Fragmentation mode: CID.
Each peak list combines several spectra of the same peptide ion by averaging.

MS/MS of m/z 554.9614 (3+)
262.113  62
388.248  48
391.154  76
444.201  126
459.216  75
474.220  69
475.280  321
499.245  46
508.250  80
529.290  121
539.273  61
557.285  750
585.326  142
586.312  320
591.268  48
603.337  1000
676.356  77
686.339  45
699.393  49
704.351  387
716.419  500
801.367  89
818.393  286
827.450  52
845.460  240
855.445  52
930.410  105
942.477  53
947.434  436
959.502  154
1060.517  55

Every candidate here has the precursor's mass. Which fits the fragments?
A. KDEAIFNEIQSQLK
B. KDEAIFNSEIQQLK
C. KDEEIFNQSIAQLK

Option A.

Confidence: very strong, 99%
Peak identities:
262.113  int FN
388.248  y3
391.154  int FNE
444.201  b4
474.220  b8++
475.280  y4
529.290  a5
539.273  b5-H2O
557.285  b5
585.326  y5-H2O
586.312  y5-NH3
603.337  y5
676.356  a6
686.339  b6-H2O
699.393  y6-NH3
704.351  b6
716.419  y6
801.367  b7-NH3
818.393  b7
827.450  y7-H2O
845.460  y7
930.410  b8-NH3
942.477  y8-NH3
947.434  b8
959.502  y8
1060.517  b9